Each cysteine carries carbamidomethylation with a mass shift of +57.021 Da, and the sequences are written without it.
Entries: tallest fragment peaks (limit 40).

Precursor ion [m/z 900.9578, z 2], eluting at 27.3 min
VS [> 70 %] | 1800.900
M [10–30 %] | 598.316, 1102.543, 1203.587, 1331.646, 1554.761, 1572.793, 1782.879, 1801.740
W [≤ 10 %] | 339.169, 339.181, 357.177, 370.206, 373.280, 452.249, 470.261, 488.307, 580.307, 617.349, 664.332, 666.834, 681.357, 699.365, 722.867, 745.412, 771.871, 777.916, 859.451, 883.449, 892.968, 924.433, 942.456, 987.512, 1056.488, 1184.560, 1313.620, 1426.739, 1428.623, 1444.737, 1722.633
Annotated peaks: 373.280 y3 +LLK, 488.307 y4 +D, 617.349 y5 +E, 745.412 y6 +Q, 859.451 y7 +N, 987.512 y8 +Q, 1102.543 y9 +D, 1203.587 y10 +T, 1331.646 y11 +Q, 1444.737 y12 +L, 722.867 y12++, 1572.793 y13 +Q, 357.177 b3 +EVQ, 470.261 b4 +L, 598.316 b5 +Q, 699.365 b6 +T, 942.456 b8 +DQ, 1056.488 b9 +N, 1184.560 b10 +Q, 1313.620 b11 +E, 1428.623 b12 +D, 1426.739 y12-H2O, 1554.761 y13-H2O, 339.169 b3-H2O, 452.249 b4-H2O, 580.307 b5-H2O, 681.357 b6-H2O, 924.433 b8-H2O, 1800.900 precursor, 370.206 internal QLQ
Suggested sequence: EVQLQTDQNQEDLLK [confident, 99%]
Elemental formula: C75H125N21O30
Calculated monoisotopic mass: 1799.8901 Da
Error: +6.1 ppm
Backbone bonds with an ion: 11 of 14
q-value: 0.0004
Source protein: B30.2/SPRY domain-containing protein (GSONMT00061512001, A0A060WJB1)
Protein positions: 139-153
Observed mass: 1799.901 Da
Order not fixed by the main ion series: E1-V2, L13-K15

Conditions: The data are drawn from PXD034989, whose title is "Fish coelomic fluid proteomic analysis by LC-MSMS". Experimental condition: organism: Oncorhynchus mykiss. Proteins were subjected to digestion with trypsin. The mass spectrometer was timsTOF Pro.